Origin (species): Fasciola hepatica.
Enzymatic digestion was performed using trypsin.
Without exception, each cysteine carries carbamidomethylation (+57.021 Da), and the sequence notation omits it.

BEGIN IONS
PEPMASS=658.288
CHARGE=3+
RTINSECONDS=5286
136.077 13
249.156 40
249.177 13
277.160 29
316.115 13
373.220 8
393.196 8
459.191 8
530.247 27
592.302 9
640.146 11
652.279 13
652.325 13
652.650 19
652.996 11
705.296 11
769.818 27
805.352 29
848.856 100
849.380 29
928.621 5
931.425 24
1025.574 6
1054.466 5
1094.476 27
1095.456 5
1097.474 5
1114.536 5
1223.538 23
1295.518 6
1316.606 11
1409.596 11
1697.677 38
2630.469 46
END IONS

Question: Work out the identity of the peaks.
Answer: 393.20 y3 +MSR; 530.25 y4 +H; 931.43 y7 +CIQ; 1094.48 y8 +Y; 1223.54 y9 +E; 1409.60 y11 +DA; 705.30 y11^2; 769.82 y12^2 +E; 805.35 y13^2 +A; 848.86 y14^2 +S; 249.16 a2; 652.28 precursor-H2O^3; 316.12 internal AED; 136.08 Imm-Y

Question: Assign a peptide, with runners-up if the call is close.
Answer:
  YLSAEDAEYCIQHMSR (firm)

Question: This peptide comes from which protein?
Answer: Alpha actinin sarcomeric (D915_005898, A0A4E0R869), residues 858 to 873.

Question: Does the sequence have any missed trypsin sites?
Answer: None present.

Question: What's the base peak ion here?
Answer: The peak at m/z 848.856 is the ion y14^2, which here means the last 14 residues (SAEDAEYCIQHMSR), charge 2+.